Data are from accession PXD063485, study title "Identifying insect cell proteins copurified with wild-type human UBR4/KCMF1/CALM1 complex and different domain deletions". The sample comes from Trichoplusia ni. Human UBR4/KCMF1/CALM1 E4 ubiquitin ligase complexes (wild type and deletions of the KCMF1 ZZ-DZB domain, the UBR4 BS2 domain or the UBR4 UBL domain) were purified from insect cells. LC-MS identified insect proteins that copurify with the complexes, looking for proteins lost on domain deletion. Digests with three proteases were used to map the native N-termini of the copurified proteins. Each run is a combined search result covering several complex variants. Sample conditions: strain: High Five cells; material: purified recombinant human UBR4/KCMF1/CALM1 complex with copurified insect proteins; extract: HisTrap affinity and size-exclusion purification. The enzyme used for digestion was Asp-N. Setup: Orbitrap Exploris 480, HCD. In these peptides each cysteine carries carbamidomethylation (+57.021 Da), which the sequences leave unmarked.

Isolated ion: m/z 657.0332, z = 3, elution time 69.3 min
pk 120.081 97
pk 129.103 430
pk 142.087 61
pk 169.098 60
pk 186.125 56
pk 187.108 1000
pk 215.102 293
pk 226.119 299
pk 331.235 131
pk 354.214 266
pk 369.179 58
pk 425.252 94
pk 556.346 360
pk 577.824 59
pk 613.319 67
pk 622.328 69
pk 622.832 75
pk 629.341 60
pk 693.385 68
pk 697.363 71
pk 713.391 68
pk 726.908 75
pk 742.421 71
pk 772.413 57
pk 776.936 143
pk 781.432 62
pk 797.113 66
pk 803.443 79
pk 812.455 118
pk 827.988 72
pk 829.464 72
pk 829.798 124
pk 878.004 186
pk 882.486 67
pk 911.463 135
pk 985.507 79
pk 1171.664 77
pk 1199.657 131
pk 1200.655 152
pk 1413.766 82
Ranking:
* DVTAVRGPDGKFGIPQKAI | 0.90
Formula: C88H145N25O26
Theoretical neutral mass: 1968.0793 Da
Error: -0.8 ppm
Bonds covered: 6 of 18
Source protein: Isocitrate dehydrogenase [NAD] subunit, mitochondrial (LOC113493780, A0A7E5VHB9)
Location: 94-112
Order taken from the database: D1-V2, T3-V5, R6-D9, G10-F12, G13-I14, P15-Q16, K17-I19
Interpreted peaks: immonium F at 120.081, internal GK at 186.125, a2 at 187.108, b2 at 215.102, internal PQ at 226.119, y3 at 331.235, internal PQK at 354.214, b4-H2O at 369.179, internal PQKA at 425.252, y5 at 556.346, b12-H2O 2+ at 613.319, b12 2+ at 622.328, b12 2+ 13C at 622.832, y14 2+ at 742.421, y17 2+ at 878.004, b9 at 911.463, b14 at 1413.766